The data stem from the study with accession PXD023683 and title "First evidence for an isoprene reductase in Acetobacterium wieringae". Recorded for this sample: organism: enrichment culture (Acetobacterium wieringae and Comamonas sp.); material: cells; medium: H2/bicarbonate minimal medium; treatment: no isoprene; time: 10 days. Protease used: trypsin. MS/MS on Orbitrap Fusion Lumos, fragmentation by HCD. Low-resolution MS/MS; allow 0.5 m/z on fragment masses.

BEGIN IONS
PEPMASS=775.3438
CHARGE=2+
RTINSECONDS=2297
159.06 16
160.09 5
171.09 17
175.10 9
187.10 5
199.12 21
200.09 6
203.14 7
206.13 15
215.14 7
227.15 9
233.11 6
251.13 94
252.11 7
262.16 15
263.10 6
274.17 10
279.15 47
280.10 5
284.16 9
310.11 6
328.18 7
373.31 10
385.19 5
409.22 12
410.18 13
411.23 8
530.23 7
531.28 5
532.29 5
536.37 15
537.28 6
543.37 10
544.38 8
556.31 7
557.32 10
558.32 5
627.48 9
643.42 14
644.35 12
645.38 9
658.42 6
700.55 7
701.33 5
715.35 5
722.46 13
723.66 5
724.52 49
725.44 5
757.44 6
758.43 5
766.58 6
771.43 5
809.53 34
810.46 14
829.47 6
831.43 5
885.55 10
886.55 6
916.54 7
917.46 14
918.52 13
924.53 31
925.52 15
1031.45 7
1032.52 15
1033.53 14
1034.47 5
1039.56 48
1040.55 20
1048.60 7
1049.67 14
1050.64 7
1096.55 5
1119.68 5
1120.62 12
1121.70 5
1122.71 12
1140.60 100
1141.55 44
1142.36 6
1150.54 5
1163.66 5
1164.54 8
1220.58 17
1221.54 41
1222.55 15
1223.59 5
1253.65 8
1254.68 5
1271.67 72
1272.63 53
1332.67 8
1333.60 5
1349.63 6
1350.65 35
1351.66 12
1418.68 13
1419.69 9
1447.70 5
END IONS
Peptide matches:
* MFMTDDSWYVVR (99%)
Calculated mass: 1548.6741 Da
Share of listed intensity explained: 51%
Backbone bonds with an ion: 11 of 11
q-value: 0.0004
Fragment assignments:
ion	m/z
y9+	1140.60
a2+	251.13
y10+	1271.67
y10+ iso1	1272.63
y8+	1039.56
b2+	279.15
y9+ iso1	1141.55
y6+	809.53
y7+	924.53
y8+ iso1	1040.55
immonium W	159.06
b2-NH3+	262.16
y7+ iso1	925.52
y4+	536.37
y6+ iso1	810.46
y11+	1418.68
b3+	410.18
y5+	722.46
y3+	373.31
y2+	274.17
y11+ iso1	1419.69
y1+	175.10
y10-H2O++	627.48
y10-H2O+	1253.65
precursor-H2O++	766.58
y4+ iso1	537.28
y5+ iso1	723.66